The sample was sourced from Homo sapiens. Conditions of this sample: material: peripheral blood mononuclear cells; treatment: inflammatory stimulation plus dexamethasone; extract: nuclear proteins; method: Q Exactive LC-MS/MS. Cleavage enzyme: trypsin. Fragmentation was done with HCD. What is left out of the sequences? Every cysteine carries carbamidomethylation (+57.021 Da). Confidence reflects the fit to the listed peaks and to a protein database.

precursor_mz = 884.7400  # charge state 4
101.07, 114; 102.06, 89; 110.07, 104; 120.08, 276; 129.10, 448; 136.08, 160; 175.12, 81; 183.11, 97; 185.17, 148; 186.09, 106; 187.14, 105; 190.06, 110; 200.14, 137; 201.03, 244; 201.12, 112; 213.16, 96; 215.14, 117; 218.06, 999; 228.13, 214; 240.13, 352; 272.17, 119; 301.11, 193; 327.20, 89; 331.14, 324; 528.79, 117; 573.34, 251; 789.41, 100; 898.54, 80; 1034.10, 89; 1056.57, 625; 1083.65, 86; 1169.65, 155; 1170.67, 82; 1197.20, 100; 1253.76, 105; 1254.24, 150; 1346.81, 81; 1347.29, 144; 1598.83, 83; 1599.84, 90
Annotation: 175.12 [y1] | 272.17 [y2] | 573.34 [y5] | 789.41 [y7] | 1056.57 [y10] | 528.79 [y10++] | 1169.65 [y11] | 1598.83 [y15] | 1034.10 [y19++] | 1254.24 [y23++] | 1347.29 [y25++] | 218.06 [b2] | 331.14 [b3] | 228.13 [y4-NH3++] | 190.06 [a2] | 183.11 [internal LS-H2O] | 185.17 [internal IV-CO] | 186.09 [internal AN] | 187.14 [internal LT-CO] | 201.12 [internal LS] | 213.16 [internal IV] | 215.14 [internal LT] | 301.11 [internal DAN] | 102.06 [imm E] | 1599.84 [y15 M+1]
Rank 1: GCIVDANLSVLN(+0.98)LVIVKKGEKDIPGLTDTTVPR [0.60]; GCIVDAN(+0.98)LSVLNLVIVKKGEKDIPGLTDTTVPR [0.25]
These differ only in where the modification sits.
Taxon: Homo sapiens | Precursor neutral mass: 3534.931 Da